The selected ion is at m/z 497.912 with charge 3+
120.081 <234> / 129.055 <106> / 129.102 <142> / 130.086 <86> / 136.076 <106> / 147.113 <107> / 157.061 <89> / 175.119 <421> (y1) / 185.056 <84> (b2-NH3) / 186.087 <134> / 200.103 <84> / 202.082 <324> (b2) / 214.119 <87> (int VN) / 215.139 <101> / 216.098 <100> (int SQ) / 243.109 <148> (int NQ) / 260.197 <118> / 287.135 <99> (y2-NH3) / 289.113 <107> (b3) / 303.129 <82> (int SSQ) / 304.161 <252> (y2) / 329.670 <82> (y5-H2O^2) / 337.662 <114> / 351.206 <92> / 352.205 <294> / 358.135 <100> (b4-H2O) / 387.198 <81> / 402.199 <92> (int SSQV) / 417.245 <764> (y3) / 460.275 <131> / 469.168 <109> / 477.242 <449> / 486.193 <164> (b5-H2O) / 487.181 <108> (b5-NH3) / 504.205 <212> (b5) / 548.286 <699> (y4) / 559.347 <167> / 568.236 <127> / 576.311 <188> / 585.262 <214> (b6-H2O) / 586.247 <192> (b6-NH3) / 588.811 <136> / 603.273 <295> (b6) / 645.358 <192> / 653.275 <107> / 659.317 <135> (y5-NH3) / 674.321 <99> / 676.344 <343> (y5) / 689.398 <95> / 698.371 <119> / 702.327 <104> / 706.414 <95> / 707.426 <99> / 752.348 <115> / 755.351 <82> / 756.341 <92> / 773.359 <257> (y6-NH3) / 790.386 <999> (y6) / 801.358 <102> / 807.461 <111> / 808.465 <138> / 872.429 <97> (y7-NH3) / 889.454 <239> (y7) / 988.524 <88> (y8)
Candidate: SNSSQVVNQMLER 99%
Modifications: none
Chemical formula: C59H102N20O23S
Protein: Aldehyde dehydrogenase family 3 member B2 (ALDH3B2, P48448)
Organism: Homo sapiens
Residues whose order the peaks leave open: S1-N2, S4-Q5

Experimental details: Sample from Homo sapiens. Fragmentation was carried out by HCD.